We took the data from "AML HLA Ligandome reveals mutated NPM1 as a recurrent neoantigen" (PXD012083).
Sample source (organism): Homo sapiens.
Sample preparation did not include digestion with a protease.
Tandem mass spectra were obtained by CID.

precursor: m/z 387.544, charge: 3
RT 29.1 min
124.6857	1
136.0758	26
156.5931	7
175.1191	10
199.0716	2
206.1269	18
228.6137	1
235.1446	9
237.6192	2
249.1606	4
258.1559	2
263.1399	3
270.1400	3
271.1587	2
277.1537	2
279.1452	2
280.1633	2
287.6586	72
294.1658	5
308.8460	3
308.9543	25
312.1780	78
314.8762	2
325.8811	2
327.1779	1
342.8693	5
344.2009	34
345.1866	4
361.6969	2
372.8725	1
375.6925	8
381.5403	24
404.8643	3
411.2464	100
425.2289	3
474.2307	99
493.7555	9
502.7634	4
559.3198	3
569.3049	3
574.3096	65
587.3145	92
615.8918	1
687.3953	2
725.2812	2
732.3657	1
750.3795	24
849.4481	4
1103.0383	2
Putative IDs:
1. RTSEIYVHR (99%)
Formula: C50H81N17O15
Monoisotopic mass: 1159.6098 Da
Protein's organism: Homo sapiens
Measured neutral mass: 1159.610 Da
Residues the ladder does not order: none
Peak identities: 136.08 -> imm(Y), 156.59 -> y(2)++, 175.12 -> y(1), 206.13 -> y(3)++, 228.61 -> b(4)-H2O++, 235.14 -> internal YV-CO, 237.62 -> b(4)++, 249.16 -> internal IY-CO, 258.16 -> b(2), 263.14 -> internal YV, 277.15 -> internal IY, 279.15 -> y(4)-NH3++, 287.66 -> y(4)++, 294.17 -> y(2)-H2O, 312.18 -> y(2), 327.18 -> b(3)-H2O, 344.20 -> y(5)++, 345.19 -> b(3), 375.69 -> b(6)++, 381.54 -> prec-H2O+++, 411.25 -> y(3), 425.23 -> b(7)++, 474.23 -> b(4), 493.76 -> b(8)++, 502.76 -> y(8)++, 559.32 -> a(5), 569.30 -> b(5)-H2O, 574.31 -> y(4), 587.31 -> b(5), 687.40 -> y(5), 732.37 -> b(6)-H2O, 750.38 -> b(6), 849.45 -> b(7)